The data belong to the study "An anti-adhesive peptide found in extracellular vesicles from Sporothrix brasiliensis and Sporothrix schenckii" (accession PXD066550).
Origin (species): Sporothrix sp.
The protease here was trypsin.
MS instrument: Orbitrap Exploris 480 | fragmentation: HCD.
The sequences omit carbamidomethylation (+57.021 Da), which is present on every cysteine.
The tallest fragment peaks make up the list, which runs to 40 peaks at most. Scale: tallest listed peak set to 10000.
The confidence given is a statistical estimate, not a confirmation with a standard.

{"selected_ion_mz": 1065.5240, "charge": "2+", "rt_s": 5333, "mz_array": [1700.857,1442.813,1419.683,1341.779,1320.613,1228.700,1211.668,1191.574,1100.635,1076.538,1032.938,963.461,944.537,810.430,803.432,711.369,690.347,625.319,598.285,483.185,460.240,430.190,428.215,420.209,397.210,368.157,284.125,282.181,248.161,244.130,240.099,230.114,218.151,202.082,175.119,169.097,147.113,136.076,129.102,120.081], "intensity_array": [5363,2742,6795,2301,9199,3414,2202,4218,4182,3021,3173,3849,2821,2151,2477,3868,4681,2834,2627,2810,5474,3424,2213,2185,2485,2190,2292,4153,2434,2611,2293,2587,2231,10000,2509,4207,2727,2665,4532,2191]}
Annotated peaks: nothing assigned
Interpretation: no peptide assigned
Neutral mass: 2129.033 Da